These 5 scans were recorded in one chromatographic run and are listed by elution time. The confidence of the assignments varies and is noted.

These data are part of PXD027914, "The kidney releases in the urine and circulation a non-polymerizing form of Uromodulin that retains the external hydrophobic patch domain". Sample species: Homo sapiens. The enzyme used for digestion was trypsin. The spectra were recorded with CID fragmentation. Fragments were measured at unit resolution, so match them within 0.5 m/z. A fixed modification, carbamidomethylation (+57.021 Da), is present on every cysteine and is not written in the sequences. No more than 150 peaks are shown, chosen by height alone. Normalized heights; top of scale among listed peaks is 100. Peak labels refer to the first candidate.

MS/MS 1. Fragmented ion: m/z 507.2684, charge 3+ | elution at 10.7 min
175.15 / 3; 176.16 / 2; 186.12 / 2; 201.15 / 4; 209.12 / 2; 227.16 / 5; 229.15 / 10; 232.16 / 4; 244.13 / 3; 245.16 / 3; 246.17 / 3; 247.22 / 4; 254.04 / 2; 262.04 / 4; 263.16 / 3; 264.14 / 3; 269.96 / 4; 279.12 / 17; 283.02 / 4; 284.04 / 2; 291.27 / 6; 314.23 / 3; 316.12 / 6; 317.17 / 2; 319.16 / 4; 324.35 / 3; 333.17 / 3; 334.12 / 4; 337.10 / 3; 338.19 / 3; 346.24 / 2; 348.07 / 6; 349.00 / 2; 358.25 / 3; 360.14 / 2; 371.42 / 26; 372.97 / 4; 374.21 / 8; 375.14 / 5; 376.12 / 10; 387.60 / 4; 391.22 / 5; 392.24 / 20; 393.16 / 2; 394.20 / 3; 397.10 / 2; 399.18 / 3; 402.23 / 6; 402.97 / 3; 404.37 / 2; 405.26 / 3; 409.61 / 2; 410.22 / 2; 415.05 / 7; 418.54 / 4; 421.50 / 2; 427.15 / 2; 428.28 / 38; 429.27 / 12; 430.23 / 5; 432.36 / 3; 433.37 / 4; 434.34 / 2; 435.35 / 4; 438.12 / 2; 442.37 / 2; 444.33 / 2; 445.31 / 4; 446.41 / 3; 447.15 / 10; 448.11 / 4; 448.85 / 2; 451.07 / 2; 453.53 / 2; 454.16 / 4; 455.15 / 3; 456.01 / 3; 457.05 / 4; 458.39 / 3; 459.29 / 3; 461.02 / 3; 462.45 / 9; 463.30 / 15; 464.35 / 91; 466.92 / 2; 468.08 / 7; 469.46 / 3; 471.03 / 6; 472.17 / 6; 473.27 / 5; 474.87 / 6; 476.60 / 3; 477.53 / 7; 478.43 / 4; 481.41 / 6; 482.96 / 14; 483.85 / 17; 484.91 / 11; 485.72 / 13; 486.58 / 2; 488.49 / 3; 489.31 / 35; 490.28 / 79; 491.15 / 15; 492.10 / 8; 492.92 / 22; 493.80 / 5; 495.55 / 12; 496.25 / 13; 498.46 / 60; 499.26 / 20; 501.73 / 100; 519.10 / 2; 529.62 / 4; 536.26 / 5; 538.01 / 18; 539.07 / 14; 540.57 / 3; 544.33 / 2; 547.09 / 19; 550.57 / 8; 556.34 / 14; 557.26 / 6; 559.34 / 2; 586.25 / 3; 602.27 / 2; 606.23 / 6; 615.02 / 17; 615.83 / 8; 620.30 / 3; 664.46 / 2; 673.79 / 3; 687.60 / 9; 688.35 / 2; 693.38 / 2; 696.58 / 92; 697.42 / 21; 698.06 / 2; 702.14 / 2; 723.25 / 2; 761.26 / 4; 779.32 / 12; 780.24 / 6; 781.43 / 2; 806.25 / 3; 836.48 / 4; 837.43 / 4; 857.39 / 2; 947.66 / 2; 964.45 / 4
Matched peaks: 428.28 = b4, 547.09 = y10(2+), 279.12 = b5(2+), 556.34 = b5, 482.96 = y9(2+), 429.27 = b4 13C, 229.15 = b2, 376.12 = y4, 557.26 = b5 13C, 232.16 = y2, 836.48 = y8, 964.45 = y9, 175.15 = y1
Candidate sequences:
* VEQAKKPSFQ[Deamidated]SGGR: 45%

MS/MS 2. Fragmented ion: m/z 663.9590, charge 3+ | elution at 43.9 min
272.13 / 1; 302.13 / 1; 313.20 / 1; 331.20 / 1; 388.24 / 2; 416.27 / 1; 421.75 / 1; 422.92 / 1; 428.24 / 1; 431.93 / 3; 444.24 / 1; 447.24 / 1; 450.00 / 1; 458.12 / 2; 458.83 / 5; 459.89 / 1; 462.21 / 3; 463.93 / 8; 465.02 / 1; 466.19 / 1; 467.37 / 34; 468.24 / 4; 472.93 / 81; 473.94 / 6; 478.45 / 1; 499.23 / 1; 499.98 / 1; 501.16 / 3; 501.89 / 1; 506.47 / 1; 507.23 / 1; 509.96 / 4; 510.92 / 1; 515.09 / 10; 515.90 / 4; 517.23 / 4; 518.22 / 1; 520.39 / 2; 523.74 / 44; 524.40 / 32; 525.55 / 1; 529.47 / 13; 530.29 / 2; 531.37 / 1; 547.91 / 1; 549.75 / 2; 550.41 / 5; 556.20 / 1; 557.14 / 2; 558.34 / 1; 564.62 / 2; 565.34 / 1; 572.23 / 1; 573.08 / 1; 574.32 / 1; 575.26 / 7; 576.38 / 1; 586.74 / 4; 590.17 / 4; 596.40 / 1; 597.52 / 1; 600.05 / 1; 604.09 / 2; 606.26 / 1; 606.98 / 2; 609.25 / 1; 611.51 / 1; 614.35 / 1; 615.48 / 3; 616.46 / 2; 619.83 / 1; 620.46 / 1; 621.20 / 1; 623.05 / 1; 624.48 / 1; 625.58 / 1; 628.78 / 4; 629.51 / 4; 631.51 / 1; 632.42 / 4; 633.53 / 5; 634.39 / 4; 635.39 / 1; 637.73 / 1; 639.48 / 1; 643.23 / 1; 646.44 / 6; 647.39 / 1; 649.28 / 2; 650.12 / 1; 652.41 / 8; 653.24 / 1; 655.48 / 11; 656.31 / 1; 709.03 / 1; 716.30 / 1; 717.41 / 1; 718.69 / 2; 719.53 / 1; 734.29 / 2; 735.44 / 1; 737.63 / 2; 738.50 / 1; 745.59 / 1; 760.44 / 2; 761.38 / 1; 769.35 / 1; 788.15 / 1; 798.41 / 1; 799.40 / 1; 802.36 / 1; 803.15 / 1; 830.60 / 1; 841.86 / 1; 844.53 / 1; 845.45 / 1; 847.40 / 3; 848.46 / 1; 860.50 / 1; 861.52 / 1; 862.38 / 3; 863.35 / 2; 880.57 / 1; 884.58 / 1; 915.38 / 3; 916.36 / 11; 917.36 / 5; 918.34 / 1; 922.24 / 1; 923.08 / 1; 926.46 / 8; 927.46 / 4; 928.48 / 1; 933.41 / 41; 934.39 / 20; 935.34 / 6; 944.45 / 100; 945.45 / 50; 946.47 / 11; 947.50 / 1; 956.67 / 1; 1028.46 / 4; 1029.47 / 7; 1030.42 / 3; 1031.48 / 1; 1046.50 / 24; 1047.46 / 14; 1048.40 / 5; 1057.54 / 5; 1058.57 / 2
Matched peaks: 944.45 = y9, 472.93 = y9(2+), 945.45 = y9 13C, 523.74 = b9(2+), 933.41 = b8, 467.37 = b8(2+), 1046.50 = b9, 934.39 = b8 13C, 1047.46 = b9 13C, 529.47 = y10(2+), 916.36 = b8-NH3, 515.09 = b9-H2O(2+), 917.36 = b8-NH3 13C, 1057.54 = y10, 632.42 = y6, 1028.46 = b9-H2O, 628.78 = y12(2+), 915.38 = b8-H2O, 847.40 = y8, 862.38 = b7, 734.29 = b6, 863.35 = b7 13C, 1058.57 = y10 13C, 848.46 = y8 13C, 735.44 = b6 13C
Candidate sequences:
* WN[Deamidated]NTGCQALPSQDEGPSK: 50%
* WNN[Deamidated]TGCQALPSQDEGPSK: 45%
Too few site-determining ions to place the modification firmly.

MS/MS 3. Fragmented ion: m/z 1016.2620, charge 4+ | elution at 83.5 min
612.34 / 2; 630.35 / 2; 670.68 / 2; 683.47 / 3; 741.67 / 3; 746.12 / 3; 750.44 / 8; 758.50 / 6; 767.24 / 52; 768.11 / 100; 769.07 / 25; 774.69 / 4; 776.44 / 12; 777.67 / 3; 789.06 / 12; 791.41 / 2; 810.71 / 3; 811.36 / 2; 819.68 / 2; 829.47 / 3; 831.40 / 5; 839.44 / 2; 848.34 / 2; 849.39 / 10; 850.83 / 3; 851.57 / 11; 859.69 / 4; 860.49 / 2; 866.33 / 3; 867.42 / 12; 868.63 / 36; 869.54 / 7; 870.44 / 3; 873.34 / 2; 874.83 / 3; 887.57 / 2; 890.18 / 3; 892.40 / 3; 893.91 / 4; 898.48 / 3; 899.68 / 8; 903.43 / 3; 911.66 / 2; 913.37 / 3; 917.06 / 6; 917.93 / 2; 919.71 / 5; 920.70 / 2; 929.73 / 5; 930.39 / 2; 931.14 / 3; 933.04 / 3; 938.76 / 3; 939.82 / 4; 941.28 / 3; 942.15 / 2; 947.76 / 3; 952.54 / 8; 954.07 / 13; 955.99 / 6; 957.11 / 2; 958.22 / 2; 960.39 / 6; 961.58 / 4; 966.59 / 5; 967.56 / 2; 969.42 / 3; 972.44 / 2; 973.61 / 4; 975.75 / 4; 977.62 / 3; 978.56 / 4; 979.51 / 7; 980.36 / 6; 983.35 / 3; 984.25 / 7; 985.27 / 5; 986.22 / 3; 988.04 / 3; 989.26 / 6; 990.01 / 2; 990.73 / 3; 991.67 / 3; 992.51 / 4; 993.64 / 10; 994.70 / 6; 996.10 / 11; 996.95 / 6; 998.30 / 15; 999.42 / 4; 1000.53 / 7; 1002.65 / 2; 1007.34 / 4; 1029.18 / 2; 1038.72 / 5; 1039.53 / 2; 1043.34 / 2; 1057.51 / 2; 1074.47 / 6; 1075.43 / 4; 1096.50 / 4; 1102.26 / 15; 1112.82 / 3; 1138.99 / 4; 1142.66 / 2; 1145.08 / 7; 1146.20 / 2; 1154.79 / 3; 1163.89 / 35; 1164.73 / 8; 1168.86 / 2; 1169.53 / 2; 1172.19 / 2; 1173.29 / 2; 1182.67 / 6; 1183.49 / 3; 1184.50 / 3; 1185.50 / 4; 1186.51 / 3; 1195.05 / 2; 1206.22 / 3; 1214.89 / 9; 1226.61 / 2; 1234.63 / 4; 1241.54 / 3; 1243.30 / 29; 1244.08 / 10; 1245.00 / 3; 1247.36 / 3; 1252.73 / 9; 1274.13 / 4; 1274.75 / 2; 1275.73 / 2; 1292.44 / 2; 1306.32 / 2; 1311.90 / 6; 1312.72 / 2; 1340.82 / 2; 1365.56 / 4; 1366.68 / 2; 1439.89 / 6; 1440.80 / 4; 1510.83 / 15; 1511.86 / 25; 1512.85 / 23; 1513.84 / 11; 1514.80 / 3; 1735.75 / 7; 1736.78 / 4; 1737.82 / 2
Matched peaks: 868.63 = y14(2+), 1163.89 = b23(2+), 1243.30 = y22(2+), 1102.26 = y30(3+) or y19(2+), 954.07 = b27(3+), 776.44 = b23(3+), 789.06 = b15(2+), 993.64 = b19(2+), 1252.73 = b35(3+), 1214.89 = b34(3+), 1735.75 = y14, 1074.47 = y9, 758.50 = b7, 1439.89 = b14, 960.39 = y8, 1365.56 = y11, 1736.78 = y14 13C, 961.58 = y8 13C, 1075.43 = y9 13C, 1440.80 = b14 13C, 903.43 = y7, 630.35 = b6, 1366.68 = y11 13C, 1340.82 = b13, 1142.66 = b11
Candidate sequences:
* LQGSMLKPSSLVVVHPLAKPGADPCLYQNGGCEHICK with an M+1 precursor: 98%
Calculated mass: 4060.0155 Da | Intensity explained: 25% | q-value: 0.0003

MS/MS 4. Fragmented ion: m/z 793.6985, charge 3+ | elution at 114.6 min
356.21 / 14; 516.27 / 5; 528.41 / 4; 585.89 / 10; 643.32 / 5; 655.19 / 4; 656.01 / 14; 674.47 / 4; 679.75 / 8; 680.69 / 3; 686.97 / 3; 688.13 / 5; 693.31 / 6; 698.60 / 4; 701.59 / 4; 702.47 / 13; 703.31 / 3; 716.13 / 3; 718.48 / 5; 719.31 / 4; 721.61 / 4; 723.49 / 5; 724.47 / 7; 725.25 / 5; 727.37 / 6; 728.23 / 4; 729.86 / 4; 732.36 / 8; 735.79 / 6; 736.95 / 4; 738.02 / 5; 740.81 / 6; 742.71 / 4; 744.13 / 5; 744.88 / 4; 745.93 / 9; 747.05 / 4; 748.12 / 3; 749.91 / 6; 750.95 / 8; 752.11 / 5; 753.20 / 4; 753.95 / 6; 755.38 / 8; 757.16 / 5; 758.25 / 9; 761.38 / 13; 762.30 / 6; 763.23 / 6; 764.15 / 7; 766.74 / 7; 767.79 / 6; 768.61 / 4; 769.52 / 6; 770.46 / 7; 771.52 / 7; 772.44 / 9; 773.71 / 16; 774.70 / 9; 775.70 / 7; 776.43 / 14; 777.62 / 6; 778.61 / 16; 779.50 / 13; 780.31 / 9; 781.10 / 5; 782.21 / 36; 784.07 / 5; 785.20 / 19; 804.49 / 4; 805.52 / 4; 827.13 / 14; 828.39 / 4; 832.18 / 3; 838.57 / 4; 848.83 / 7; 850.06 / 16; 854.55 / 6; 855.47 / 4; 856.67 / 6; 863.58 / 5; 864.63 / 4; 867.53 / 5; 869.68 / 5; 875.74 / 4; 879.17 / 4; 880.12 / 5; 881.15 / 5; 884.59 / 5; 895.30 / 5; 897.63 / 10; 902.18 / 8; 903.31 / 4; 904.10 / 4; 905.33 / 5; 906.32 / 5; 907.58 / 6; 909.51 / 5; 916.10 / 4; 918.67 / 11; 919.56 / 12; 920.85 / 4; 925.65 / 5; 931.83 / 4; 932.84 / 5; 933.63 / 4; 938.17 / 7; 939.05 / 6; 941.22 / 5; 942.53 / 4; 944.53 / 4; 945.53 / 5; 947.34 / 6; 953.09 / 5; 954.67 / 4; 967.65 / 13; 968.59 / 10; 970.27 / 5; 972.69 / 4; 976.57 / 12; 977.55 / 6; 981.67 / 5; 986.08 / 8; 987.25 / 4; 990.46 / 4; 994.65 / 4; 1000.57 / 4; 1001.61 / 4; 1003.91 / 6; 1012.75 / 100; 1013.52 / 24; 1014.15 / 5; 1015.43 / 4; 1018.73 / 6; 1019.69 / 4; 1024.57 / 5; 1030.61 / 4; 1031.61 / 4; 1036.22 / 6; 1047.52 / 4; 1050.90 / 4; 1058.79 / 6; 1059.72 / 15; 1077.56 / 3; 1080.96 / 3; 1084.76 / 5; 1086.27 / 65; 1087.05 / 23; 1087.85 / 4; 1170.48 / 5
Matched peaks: 1012.75 = y16(2+), 1086.27 = y17(2+), 356.21 = b3, 585.89 = y9(2+), 909.51 = b8, 1170.48 = y9
Candidate sequences:
* AHFPLDVQ[Deamidated]WNDLDYMDSRR: 55%
* AHFPLDVQWN[Deamidated]DLDYMDSRR: 45%
Too few site-determining ions to place the modification firmly.

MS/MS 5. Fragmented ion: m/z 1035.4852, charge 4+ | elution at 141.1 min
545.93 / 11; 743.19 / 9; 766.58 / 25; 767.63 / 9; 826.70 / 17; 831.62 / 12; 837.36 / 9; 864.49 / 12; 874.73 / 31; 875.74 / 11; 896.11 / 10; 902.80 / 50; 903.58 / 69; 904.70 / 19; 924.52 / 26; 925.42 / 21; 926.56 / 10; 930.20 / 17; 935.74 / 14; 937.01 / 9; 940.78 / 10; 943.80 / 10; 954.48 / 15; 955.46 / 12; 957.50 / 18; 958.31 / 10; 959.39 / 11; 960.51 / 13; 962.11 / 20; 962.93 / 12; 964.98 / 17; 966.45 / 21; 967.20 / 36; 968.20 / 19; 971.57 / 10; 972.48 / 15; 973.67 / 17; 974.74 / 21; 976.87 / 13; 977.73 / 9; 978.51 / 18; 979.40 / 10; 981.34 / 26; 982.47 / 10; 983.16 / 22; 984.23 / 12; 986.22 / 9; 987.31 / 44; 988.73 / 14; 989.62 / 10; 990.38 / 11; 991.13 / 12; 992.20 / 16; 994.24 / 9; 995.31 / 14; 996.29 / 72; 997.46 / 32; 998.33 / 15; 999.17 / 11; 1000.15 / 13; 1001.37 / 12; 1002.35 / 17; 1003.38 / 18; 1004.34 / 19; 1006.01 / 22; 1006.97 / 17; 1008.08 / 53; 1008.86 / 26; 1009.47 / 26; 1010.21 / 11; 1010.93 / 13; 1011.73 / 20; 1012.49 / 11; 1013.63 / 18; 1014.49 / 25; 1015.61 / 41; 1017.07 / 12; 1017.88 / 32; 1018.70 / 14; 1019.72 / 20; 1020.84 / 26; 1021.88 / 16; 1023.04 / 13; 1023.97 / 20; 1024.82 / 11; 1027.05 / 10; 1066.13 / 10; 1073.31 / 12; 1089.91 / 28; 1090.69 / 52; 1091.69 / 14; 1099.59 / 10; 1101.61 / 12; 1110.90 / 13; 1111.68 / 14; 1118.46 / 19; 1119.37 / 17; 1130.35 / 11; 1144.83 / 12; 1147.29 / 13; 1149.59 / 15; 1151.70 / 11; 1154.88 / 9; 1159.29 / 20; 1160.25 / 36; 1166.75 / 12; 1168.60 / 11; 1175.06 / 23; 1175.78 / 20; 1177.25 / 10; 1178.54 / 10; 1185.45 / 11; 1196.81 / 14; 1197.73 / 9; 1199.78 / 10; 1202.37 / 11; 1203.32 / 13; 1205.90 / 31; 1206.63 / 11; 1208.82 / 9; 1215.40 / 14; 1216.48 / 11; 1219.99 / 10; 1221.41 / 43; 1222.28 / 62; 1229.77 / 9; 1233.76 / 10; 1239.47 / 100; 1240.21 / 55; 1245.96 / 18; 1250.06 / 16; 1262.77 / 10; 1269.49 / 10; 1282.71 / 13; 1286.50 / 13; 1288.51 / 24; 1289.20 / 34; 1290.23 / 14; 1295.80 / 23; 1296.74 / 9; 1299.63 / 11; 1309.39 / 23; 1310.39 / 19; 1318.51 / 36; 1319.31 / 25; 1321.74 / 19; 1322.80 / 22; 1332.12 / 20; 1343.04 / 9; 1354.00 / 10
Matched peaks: 1239.47 = y22(2+), 1240.21 = b25(2+), 1008.08 = y27(3+), 1090.69 = y9, 874.73 = y15(2+), 1295.80 = y23(2+) or b26-H2O(2+), 1118.46 = b12, 1119.37 = b12 13C, 1091.69 = y9 13C, 864.49 = y7
Candidate sequences:
* STCSGDSGGPLVCN[Deamidated]GVLQGITSWGSEPCALPERPSLYTK: 35%